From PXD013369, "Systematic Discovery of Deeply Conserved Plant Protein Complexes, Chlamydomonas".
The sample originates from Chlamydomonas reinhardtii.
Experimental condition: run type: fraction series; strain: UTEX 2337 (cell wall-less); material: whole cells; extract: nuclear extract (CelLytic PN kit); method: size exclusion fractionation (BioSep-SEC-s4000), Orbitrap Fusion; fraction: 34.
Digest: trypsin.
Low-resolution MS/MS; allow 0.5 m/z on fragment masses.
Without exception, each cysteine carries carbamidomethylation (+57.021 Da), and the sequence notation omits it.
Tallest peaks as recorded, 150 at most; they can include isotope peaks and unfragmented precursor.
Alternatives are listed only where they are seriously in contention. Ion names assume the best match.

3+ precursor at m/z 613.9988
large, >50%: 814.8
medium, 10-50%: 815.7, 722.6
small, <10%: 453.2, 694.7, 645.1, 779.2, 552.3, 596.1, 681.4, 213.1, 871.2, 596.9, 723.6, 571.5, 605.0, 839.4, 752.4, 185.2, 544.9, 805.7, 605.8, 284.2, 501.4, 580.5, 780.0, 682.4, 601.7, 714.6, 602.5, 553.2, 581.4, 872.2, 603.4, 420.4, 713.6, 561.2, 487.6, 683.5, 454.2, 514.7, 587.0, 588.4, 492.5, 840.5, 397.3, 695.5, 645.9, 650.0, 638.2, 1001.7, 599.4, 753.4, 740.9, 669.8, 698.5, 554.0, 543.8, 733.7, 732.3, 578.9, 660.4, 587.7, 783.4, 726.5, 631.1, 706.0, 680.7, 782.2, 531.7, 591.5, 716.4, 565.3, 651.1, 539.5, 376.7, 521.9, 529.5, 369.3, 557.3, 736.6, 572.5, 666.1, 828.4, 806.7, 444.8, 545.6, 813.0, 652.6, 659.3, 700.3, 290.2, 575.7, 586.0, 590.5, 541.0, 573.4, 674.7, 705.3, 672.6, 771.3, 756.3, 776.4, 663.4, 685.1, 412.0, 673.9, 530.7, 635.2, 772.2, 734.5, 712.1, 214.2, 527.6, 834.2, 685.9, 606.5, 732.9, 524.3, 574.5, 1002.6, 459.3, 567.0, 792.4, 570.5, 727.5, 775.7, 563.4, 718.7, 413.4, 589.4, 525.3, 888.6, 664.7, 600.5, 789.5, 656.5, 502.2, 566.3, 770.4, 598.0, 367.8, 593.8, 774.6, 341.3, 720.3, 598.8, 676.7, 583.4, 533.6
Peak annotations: 453.2 = y_3; 552.3 = y_4; 681.4 = y_5; 752.4 = y_6; 839.4 = y_7; 722.6 = y_13²⁺; 779.2 = y_14²⁺; 814.8 = y_15²⁺; 871.2 = y_16²⁺; 213.1 = b_2; 284.2 = b_3; 501.4 = b_10²⁺; 544.9 = b_11²⁺; 580.5 = b_12²⁺; 645.1 = b_13²⁺; 694.7 = b_14²⁺; 571.5 = b_12-H2O²⁺; 185.2 = a_2; 454.2 = y_3 M+1; 553.2 = y_4 M+1; 682.4 = y_5 M+1; 753.4 = y_6 M+1; 840.5 = y_7 M+1
Leading candidate: VLALPHLGSISAEVYDR 0.99
Modified residues: none
Monoisotopic mass: 1838.9890 Da
Mass error: -7.9 ppm
Matched intensity: 55%
Bond coverage: 9 of 16
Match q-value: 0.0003
Order taken from the database: P5-I10, Y15-R17